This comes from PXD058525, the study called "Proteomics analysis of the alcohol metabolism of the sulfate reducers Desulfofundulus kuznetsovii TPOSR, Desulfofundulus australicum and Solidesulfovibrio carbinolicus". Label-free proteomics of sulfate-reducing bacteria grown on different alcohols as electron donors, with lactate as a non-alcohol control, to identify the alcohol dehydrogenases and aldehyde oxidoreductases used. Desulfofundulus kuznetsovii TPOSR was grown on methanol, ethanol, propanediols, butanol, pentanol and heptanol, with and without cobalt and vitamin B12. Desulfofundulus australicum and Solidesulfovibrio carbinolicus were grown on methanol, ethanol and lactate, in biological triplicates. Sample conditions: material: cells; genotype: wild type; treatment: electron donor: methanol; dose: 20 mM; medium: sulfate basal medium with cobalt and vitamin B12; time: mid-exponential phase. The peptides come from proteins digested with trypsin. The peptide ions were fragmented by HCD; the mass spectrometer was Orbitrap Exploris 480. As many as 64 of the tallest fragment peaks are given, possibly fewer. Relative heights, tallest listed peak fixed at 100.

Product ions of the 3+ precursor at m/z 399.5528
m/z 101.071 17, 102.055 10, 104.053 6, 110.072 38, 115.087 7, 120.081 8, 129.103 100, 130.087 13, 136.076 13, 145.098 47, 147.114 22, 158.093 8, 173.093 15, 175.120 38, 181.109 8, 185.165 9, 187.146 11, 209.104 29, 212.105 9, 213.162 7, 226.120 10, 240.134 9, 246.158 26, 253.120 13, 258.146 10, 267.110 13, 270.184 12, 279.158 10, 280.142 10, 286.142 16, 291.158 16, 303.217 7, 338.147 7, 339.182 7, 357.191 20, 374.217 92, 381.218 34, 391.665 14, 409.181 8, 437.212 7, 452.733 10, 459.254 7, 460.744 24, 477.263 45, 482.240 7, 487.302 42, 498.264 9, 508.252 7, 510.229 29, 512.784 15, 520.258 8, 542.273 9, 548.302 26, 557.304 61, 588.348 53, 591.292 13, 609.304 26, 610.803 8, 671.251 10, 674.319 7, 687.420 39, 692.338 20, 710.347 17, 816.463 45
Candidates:
- TAAHEVTIQAR (confidence 99%)
Molecular formula: C50H85N17O17
Calculated monoisotopic mass: 1195.6309 Da
Precursor error: +4.7 ppm
Matched intensity: 59%
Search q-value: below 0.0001
Observed mass: 1195.637 Da
Order not shown by the fragments: none
Explained peaks:
m/z 101.071 17 "immonium Q", 102.055 10 "immonium E", 104.053 6 "none", 110.072 38 "immonium H", 115.087 7 "none", 120.081 8 "none", 129.103 100 "none", 130.087 13 "none", 136.076 13 "none", 145.098 47 "a_2", 147.114 22 "none", 158.093 8 "y_1-NH3", 173.093 15 "b_2", 175.120 38 "y_1", 181.109 8 "int AH-CO", 185.165 9 "none", 187.146 11 "none", 209.104 29 "int AH", 212.105 9 "none", 213.162 7 "none", 226.120 10 "b_3-H2O", 240.134 9 "none", 246.158 26 "y_2", 253.120 13 "none", 258.146 10 "none", 267.110 13 "int HE", 270.184 12 "none", 279.158 10 "none", 280.142 10 "int AAH", 286.142 16 "none", 291.158 16 "none", 303.217 7 "none", 338.147 7 "int AHE", 339.182 7 "none", 357.191 20 "y_3-NH3", 374.217 92 "y_3", 381.218 34 "none", 391.665 14 "none", 409.181 8 "none", 437.212 7 "none", 452.733 10 "none", 459.254 7 "none", 460.744 24 "none", 477.263 45 "y_8++", 482.240 7 "a_5", 487.302 42 "y_4", 498.264 9 "none", 508.252 7 "none", 510.229 29 "b_5", 512.784 15 "y_9++", 520.258 8 "none", 542.273 9 "none", 548.302 26 "y_10++", 557.304 61 "none", 588.348 53 "y_5", 591.292 13 "b_6-H2O", 609.304 26 "b_6", 610.803 8 "none", 671.251 10 "none", 674.319 7 "none", 687.420 39 "y_6", 692.338 20 "b_7-H2O", 710.347 17 "b_7", 816.463 45 "y_7"